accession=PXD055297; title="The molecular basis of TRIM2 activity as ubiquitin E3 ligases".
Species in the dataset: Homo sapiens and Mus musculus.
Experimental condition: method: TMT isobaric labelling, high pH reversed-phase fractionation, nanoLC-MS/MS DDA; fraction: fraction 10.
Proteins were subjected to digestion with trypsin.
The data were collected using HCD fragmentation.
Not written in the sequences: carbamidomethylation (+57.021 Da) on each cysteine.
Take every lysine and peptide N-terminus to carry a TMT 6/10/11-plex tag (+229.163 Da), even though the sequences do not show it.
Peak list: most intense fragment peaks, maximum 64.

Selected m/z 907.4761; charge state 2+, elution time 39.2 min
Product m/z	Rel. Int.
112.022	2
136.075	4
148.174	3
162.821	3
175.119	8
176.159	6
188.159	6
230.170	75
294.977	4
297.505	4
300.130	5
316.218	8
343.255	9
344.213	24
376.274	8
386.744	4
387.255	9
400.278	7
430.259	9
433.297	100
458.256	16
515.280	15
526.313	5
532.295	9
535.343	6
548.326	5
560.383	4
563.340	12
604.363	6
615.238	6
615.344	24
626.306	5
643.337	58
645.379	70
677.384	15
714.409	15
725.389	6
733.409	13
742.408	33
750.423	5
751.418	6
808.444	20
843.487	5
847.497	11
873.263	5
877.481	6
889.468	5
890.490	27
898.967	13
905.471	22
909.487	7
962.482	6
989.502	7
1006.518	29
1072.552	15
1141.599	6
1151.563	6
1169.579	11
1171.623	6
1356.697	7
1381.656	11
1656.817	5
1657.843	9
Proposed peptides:
1. NNGQVYTYPDGK [99%]
Calculated mass: 1812.9412 Da | Cleavages seen: 11 of 11 | Measured neutral mass: 1812.938 Da
Peak assignments: Imm-Y = 136.08, whole tag = 230.17, internal-NGQ = 300.13, a1 = 316.22, b1 = 344.21, y1 = 376.27, a2 = 430.26, y2 = 433.30, b2 = 458.26, b3 = 515.28, y3 = 548.33, a4 = 615.34, b4-NH3 = 626.31, b4 = 643.34, y4 = 645.38, a5 = 714.41, b5 = 742.41, y5 = 808.44, prec-NH3²⁺ = 898.97, b6 = 905.47, y6 = 909.49, b7-NH3 = 989.50, b7 = 1006.52, y7 = 1072.55, b8-H2O = 1151.56, b8 = 1169.58, y8 = 1171.62, y10 = 1356.70, b10 = 1381.66